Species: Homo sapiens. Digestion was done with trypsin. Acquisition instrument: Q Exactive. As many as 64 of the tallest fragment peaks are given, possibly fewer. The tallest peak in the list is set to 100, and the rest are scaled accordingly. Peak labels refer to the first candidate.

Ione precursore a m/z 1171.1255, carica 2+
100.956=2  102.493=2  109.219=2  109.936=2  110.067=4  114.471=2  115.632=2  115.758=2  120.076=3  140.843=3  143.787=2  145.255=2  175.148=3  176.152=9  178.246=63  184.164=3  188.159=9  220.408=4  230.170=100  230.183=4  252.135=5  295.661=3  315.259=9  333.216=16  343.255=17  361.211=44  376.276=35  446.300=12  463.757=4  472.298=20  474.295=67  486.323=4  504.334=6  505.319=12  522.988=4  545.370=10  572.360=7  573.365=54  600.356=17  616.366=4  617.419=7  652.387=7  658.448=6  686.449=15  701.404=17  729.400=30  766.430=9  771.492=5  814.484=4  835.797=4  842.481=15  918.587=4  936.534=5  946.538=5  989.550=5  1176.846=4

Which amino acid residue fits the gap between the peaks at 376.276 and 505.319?
Measured gap 129.043 versus residue mass 129.043: a match to glutamate (E).

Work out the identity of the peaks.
{"230.170": "intact tag", "315.259": "a1", "343.255": "b1", "376.276": "y1", "472.298": "b2", "505.319": "y2", "572.360": "a3", "600.356": "b3", "652.387": "y3", "701.404": "a4", "729.400": "b4", "766.430": "y4", "814.484": "a5", "842.481": "b5", "936.534": "y6", "989.550": "b6"}

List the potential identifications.
#1 [TMT6plex]-LEQELFSGGNTGINFEK[TMT6plex], 0.99

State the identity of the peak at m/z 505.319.
At m/z 505.319 the ion is y2, which denotes the last 2 residues (EK), charge 1+.

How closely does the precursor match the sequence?
Theoretical m/z 1171.1256; mass error -0.1 ppm.

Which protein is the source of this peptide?
ATP-dependent RNA helicase DDX3X (DDX3X, O00571), residues 146 to 162; it is shared, with other genes numbering 1.